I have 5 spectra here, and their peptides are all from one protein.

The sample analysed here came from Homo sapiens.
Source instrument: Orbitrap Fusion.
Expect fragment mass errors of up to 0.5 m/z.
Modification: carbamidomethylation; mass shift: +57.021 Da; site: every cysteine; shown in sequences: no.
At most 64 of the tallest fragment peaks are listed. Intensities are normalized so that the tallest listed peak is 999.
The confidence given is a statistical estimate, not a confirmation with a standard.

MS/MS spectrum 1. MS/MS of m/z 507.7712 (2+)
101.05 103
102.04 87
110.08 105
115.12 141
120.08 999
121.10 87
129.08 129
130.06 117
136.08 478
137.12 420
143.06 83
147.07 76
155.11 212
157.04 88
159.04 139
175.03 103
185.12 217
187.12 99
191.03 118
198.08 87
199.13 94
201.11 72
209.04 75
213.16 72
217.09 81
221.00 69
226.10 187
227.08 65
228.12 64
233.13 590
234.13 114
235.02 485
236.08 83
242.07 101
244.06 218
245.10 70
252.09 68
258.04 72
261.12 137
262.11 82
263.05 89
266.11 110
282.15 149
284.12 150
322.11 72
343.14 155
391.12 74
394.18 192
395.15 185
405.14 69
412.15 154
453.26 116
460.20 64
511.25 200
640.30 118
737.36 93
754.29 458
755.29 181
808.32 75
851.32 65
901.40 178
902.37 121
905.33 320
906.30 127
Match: LFNEVQEK(+8)
Certainty: 99%
Not ruled out: none in contention
Peak identities:
101.05 103 ?
102.04 87 ?
110.08 105 ?
115.12 141 ?
120.08 999 F immonium
121.10 87 ?
129.08 129 ?
130.06 117 ?
136.08 478 ?
137.12 420 ?
143.06 83 ?
147.07 76 ?
155.11 212 y_1
157.04 88 ?
159.04 139 ?
175.03 103 ?
185.12 217 ?
187.12 99 ?
191.03 118 ?
198.08 87 ?
199.13 94 ?
201.11 72 ?
209.04 75 ?
213.16 72 ?
217.09 81 ?
221.00 69 ?
226.10 187 ?
227.08 65 ?
228.12 64 ?
233.13 590 a_2
234.13 114 ?
235.02 485 ?
236.08 83 ?
242.07 101 ?
244.06 218 ?
245.10 70 ?
252.09 68 ?
258.04 72 ?
261.12 137 b_2
262.11 82 ?
263.05 89 ?
266.11 110 y_2-H2O
282.15 149 ?
284.12 150 y_2
322.11 72 ?
343.14 155 ?
391.12 74 ?
394.18 192 y_3-H2O
395.15 185 ?
405.14 69 ?
412.15 154 y_3
453.26 116 ?
460.20 64 ?
511.25 200 y_4
640.30 118 y_5
737.36 93 y_6-NH3
754.29 458 y_6
755.29 181 y_6 M+1
808.32 75 ?
851.32 65 ?
901.40 178 y_7
902.37 121 y_7 M+1
905.33 320 ?
906.30 127 ?

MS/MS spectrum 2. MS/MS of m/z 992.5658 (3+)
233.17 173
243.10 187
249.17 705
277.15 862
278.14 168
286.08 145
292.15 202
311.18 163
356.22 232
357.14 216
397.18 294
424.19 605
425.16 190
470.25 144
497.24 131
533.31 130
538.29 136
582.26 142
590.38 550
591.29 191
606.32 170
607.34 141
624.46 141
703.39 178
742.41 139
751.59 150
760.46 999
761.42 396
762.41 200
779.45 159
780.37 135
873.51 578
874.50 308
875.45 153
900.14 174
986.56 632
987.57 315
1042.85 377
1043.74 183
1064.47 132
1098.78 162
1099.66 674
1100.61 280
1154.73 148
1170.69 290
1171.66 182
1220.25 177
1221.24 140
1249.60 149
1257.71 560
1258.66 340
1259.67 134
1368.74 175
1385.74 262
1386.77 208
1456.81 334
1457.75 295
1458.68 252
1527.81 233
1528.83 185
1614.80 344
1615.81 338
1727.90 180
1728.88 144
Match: IYFLNQLGDLALSAAQSALLLGIGLQHK(+8)
Certainty: 99%
Not ruled out: none in contention
Peak identities:
233.17 173 ?
243.10 187 ?
249.17 705 a_2
277.15 862 b_2
278.14 168 ?
286.08 145 ?
292.15 202 y_2
311.18 163 ?
356.22 232 ?
357.14 216 ?
397.18 294 ?
424.19 605 b_3
425.16 190 b_3 M+1
470.25 144 ?
497.24 131 ?
533.31 130 y_4
538.29 136 ?
582.26 142 ?
590.38 550 y_5
591.29 191 y_5 M+1
606.32 170 ?
607.34 141 ?
624.46 141 ?
703.39 178 y_6
742.41 139 y_7-H2O
751.59 150 b_14-H2O^2
760.46 999 y_7 or b_14^2
761.42 396 ?
762.41 200 ?
779.45 159 b_6
780.37 135 ?
873.51 578 y_8
874.50 308 y_8 M+1
875.45 153 ?
900.14 174 y_18^2
986.56 632 y_9
987.57 315 y_9 M+1
1042.85 377 y_21^2
1043.74 183 ?
1064.47 132 b_9
1098.78 162 ?
1099.66 674 y_10
1100.61 280 y_10 M+1
1154.73 148 ?
1170.69 290 y_11
1171.66 182 y_11 M+1
1220.25 177 y_24^2
1221.24 140 ?
1249.60 149 ?
1257.71 560 y_12
1258.66 340 y_12 M+1
1259.67 134 ?
1368.74 175 y_13-NH3
1385.74 262 y_13
1386.77 208 y_13 M+1
1456.81 334 y_14
1457.75 295 y_14 M+1
1458.68 252 ?
1527.81 233 y_15
1528.83 185 y_15 M+1
1614.80 344 y_16
1615.81 338 y_16 M+1
1727.90 180 y_17
1728.88 144 y_17 M+1

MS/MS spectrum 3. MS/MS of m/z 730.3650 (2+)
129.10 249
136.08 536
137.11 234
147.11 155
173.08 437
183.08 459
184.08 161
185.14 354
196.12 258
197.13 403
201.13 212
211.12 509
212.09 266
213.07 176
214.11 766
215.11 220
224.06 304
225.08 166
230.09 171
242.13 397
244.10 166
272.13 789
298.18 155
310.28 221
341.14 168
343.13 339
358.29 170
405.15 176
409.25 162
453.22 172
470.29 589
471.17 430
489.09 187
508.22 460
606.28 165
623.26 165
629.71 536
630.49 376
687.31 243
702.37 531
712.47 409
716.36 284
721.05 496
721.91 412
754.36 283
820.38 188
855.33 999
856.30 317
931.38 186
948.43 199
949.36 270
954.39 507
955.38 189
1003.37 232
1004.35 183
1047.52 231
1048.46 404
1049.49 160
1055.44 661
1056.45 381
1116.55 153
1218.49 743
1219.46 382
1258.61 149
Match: QLYTVTMDVHSR(+10)
Certainty: 99%
Not ruled out: none in contention
Peak identities:
129.10 249 ?
136.08 536 Y immonium
137.11 234 ?
147.11 155 ?
173.08 437 ?
183.08 459 ?
184.08 161 ?
185.14 354 y_1
196.12 258 ?
197.13 403 ?
201.13 212 ?
211.12 509 ?
212.09 266 ?
213.07 176 ?
214.11 766 a_2
215.11 220 ?
224.06 304 b_2-H2O
225.08 166 ?
230.09 171 ?
242.13 397 b_2
244.10 166 ?
272.13 789 y_2
298.18 155 ?
310.28 221 ?
341.14 168 ?
343.13 339 ?
358.29 170 ?
405.15 176 b_3
409.25 162 y_3
453.22 172 ?
470.29 589 ?
471.17 430 ?
489.09 187 b_4-NH3
508.22 460 y_4
606.28 165 y_5-NH3
623.26 165 y_5
629.71 536 ?
630.49 376 ?
687.31 243 ?
702.37 531 ?
712.47 409 ?
716.36 284 ?
721.05 496 p-H2O^2
721.91 412 ?
754.36 283 y_6
820.38 188 b_7-NH3
855.33 999 y_7
856.30 317 y_7 M+1
931.38 186 ?
948.43 199 ?
949.36 270 ?
954.39 507 y_8
955.38 189 y_8 M+1
1003.37 232 ?
1004.35 183 ?
1047.52 231 ?
1048.46 404 ?
1049.49 160 ?
1055.44 661 y_9
1056.45 381 y_9 M+1
1116.55 153 ?
1218.49 743 y_10
1219.46 382 y_10 M+1
1258.61 149 b_11-NH3

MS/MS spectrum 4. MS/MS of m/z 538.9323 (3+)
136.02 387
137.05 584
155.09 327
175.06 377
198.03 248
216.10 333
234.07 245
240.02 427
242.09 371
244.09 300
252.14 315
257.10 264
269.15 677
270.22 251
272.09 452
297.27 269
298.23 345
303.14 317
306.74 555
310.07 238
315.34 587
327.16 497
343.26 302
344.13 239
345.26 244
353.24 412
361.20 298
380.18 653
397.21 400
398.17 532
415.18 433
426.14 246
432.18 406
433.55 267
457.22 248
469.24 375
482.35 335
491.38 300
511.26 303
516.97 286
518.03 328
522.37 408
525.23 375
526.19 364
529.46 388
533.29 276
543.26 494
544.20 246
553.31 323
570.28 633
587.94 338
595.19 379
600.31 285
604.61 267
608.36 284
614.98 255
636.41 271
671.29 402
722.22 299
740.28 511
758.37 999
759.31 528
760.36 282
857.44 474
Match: QQSAQSQVSTTAENK(+8)
Certainty: 99%
Not ruled out: none in contention
Peak identities:
136.02 387 ?
137.05 584 ?
155.09 327 y_1
175.06 377 ?
198.03 248 ?
216.10 333 ?
234.07 245 ?
240.02 427 ?
242.09 371 ?
244.09 300 ?
252.14 315 ?
257.10 264 b_2
269.15 677 y_2
270.22 251 ?
272.09 452 ?
297.27 269 ?
298.23 345 ?
303.14 317 ?
306.74 555 ?
310.07 238 ?
315.34 587 ?
327.16 497 ?
343.26 302 ?
344.13 239 ?
345.26 244 ?
353.24 412 ?
361.20 298 ?
380.18 653 ?
397.21 400 ?
398.17 532 y_3
415.18 433 b_4
426.14 246 ?
432.18 406 ?
433.55 267 ?
457.22 248 ?
469.24 375 y_4
482.35 335 ?
491.38 300 ?
511.26 303 ?
516.97 286 ?
518.03 328 ?
522.37 408 ?
525.23 375 ?
526.19 364 ?
529.46 388 ?
533.29 276 p-H2O^3
543.26 494 b_5
544.20 246 ?
553.31 323 ?
570.28 633 y_5
587.94 338 ?
595.19 379 ?
600.31 285 b_12-H2O^2
604.61 267 ?
608.36 284 ?
614.98 255 ?
636.41 271 y_12^2
671.29 402 y_6
722.22 299 ?
740.28 511 ?
758.37 999 y_7 or b_7
759.31 528 ?
760.36 282 ?
857.44 474 y_8 or b_8

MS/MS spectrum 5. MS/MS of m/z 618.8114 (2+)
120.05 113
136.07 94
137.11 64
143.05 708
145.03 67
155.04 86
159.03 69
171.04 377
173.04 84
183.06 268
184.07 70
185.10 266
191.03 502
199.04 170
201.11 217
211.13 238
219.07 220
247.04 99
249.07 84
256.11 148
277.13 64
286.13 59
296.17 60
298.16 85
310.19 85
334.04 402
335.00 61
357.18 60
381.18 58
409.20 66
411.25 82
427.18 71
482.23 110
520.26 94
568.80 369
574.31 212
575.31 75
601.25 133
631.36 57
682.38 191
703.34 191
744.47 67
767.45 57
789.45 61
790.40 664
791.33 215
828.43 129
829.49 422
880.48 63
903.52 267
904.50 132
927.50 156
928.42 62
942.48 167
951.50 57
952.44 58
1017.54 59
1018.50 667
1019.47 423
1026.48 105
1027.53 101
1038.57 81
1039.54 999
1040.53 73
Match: SMDLSEYIIR(+10)
Certainty: 99%
Not ruled out: none in contention
Peak identities:
120.05 113 ?
136.07 94 Y immonium
137.11 64 ?
143.05 708 ?
145.03 67 ?
155.04 86 ?
159.03 69 ?
171.04 377 ?
173.04 84 ?
183.06 268 ?
184.07 70 ?
185.10 266 y_1
191.03 502 a_2
199.04 170 ?
201.11 217 b_2-H2O
211.13 238 ?
219.07 220 b_2
247.04 99 ?
249.07 84 ?
256.11 148 ?
277.13 64 ?
286.13 59 ?
296.17 60 ?
298.16 85 y_2
310.19 85 ?
334.04 402 b_3
335.00 61 ?
357.18 60 ?
381.18 58 ?
409.20 66 ?
411.25 82 y_3
427.18 71 ?
482.23 110 ?
520.26 94 ?
568.80 369 ?
574.31 212 y_4
575.31 75 ?
601.25 133 ?
631.36 57 ?
682.38 191 ?
703.34 191 y_5
744.47 67 ?
767.45 57 ?
789.45 61 ?
790.40 664 y_6
791.33 215 y_6 M+1
828.43 129 ?
829.49 422 ?
880.48 63 ?
903.52 267 y_7
904.50 132 y_7 M+1
927.50 156 ?
928.42 62 ?
942.48 167 ?
951.50 57 ?
952.44 58 ?
1017.54 59 ?
1018.50 667 y_8
1019.47 423 y_8 M+1
1026.48 105 ?
1027.53 101 ?
1038.57 81 ?
1039.54 999 ?
1040.53 73 ?

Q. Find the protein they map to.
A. RNA cytidine acetyltransferase (NAT10, Q9H0A0).

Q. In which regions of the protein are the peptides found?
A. QLYTVTMDVHSR (159-170), QQSAQSQVSTTAENK (433-447), IYFLNQLGDLALSAAQSALLLGIGLQHK (848-875), LFNEVQEK (905-912), SMDLSEYIIR (957-966).

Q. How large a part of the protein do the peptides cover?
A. Coverage by residue: 73 of 1025 (7%).